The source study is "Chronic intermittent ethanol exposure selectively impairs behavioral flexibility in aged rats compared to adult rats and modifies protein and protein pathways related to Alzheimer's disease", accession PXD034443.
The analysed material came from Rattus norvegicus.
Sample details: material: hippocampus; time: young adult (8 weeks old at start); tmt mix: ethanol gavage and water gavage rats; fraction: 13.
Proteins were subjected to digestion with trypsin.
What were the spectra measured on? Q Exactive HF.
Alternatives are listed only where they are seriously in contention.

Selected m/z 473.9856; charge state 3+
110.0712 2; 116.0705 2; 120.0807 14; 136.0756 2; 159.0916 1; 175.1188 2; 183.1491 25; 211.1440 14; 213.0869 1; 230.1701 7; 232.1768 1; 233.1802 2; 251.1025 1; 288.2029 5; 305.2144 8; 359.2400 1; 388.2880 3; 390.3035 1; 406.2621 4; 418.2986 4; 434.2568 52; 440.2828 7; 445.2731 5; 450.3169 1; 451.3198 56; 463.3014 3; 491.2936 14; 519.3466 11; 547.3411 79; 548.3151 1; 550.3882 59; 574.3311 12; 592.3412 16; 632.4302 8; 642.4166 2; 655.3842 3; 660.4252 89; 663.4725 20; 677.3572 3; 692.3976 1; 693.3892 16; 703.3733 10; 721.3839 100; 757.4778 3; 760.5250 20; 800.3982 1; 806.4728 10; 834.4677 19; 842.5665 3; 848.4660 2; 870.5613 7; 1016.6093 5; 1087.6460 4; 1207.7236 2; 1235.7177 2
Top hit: (+304.21)-EILPLVK(+304.21)
Certainty: firm, 99%
Modifications: a TMTpro tag on the N-terminus and a TMTpro tag on K7
Elemental formula: C55[13C]14H120N10[15N]4O16
Mass error: -0.6 ppm
Matched intensity: 62%
Bond coverage: 6 of 6
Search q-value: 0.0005
Protein match: Protein phosphatase 4, regulatory subunit 4 (Ppp4r4, A0A8I6ADF5)
Location: 214-220
Organism: Rattus norvegicus
Stretches of unproven order: none
Annotation: 660.4252 [b3+], 547.3411 [b2+], 550.3882 [y2+], 451.3198 [y1+], 434.2568 [b1+], 183.1491 [internal-LP-CO], 663.4725 [y3+], 760.5250 [y4+], 211.1440 [internal-LP], 519.3466 [a2+], 632.4302 [a3+], 305.2144 [whole tag], 870.5613 [b5+], 406.2621 [a1+], 757.4778 [b4+], 842.5665 [a5+], 642.4166 [b3-H2O+]